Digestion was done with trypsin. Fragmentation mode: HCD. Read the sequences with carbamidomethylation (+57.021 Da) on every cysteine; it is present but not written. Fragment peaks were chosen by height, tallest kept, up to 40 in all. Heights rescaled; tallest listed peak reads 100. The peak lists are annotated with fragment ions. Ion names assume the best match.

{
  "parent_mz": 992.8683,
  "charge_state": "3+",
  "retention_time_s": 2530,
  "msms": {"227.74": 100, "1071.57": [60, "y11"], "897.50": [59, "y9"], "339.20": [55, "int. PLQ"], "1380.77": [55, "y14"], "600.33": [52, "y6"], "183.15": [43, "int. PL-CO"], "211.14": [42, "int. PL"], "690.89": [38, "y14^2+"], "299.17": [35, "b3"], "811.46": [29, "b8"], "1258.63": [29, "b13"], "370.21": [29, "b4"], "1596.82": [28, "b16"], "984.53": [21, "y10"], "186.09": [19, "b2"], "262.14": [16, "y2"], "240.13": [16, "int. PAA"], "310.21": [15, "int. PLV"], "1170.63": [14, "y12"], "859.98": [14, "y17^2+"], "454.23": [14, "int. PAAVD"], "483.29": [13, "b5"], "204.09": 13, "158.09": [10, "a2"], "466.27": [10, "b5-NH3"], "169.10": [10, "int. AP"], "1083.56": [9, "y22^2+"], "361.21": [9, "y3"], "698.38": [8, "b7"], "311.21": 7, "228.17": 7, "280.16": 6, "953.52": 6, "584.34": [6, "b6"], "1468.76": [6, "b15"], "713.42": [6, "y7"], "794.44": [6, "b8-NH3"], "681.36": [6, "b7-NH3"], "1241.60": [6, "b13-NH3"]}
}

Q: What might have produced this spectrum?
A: NAIAITNISSSDAPLQPLVSSPSLPAAVDK
Certainty: 99%

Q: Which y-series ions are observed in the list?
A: y2, y3, y6, y7, y9, y10, y11, y12, y14, y17 and y22.